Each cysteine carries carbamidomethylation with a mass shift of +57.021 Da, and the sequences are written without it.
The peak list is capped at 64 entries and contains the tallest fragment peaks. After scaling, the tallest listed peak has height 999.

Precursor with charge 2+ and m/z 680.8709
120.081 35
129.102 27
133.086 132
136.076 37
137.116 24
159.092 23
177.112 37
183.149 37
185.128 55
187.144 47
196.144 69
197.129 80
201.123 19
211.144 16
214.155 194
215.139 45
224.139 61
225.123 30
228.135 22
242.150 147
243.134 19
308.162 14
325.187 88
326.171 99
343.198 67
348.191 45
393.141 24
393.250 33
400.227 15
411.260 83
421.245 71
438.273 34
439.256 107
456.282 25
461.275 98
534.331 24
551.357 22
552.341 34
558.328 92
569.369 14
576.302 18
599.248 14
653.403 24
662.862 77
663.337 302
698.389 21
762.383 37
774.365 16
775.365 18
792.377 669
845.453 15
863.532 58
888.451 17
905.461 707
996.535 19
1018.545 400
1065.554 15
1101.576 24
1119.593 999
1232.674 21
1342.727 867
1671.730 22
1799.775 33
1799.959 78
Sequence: QLTLLESDLYR[Label:13C(6)15N(4)] 0.99
Formula: C54[13C]6H99N11[15N]4O20
Explained intensity: 68%
Bonds covered: 10 of 10
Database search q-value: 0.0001
Residues the ladder does not order: none
Peak labels: y9 (1119.593), y7 (905.461), y6 (792.377), y8 (1018.545), y5 (663.337), a2 (214.155), b2 (242.150), b4-NH3 (439.256), b3-NH3 (326.171), y3 (461.275), b3-H2O (325.187), int(LT-H2O) (197.129), b3 (343.198), b2-H2O (224.139), y1 (185.128), int(LT-CO) (187.144), int(LT) (215.139), y2 (348.191), imm(Y) (136.076), b5-NH3 (552.341), b4-H2O (438.273), b2-NH3 (225.123), b4 (456.282), y9-H2O (1101.576), b5-H2O (551.357), y10 (1232.674), int(LE) (243.134), y4 (576.302), y6-H2O (774.365), b5 (569.369)

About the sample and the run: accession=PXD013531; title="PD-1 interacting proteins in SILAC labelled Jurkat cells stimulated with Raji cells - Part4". Material from Homo sapiens was analysed. Conditions of this sample: strain: Jurkat T cells with heavy-labelled Raji B cells; material: PD-1-OST affinity-purified complexes from cell lysate; extract: Strep-Tactin affinity purification. Protease for the digest: trypsin. The peptides were measured on Orbitrap Fusion Lumos. The peak lists were processed by MaxQuant, which moves fragments of known charge to their 1+ m/z.